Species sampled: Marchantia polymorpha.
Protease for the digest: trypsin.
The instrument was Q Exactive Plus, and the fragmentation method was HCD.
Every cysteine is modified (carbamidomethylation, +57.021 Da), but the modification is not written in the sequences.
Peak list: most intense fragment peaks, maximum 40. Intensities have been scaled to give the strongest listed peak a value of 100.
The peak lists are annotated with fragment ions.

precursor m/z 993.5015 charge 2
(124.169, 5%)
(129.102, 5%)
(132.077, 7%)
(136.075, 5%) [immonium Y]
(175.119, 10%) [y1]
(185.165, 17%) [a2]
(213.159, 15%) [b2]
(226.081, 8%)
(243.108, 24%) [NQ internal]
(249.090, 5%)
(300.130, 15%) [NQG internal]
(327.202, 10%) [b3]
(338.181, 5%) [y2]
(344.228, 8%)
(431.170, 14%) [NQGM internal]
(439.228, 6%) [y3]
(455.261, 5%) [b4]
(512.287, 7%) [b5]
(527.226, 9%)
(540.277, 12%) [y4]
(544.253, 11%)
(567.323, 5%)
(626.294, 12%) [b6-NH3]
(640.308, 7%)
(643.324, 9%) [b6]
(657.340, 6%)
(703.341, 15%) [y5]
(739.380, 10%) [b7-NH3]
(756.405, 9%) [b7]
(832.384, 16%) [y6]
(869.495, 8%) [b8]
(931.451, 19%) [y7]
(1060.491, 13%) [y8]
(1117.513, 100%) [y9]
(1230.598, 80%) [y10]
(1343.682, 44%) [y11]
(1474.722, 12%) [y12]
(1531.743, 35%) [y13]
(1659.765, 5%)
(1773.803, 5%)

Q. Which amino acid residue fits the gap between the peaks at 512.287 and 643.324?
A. Delta = 131.037; match: methionine (M) (residue mass 131.040).

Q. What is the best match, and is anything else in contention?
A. LVNQGMILGEVEYTTYR (0.99)

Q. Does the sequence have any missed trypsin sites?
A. No missed sites.

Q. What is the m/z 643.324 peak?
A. Peak m/z 643.324 -> b6: the first 6 residues (LVNQGM), charge 1+.

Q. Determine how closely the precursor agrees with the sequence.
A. -2.2 ppm, based on a calculated m/z of 993.5037.

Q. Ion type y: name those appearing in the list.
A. y1, y2, y3, y4, y5, y6, y7, y8, y9, y10, y11, y12 and y13.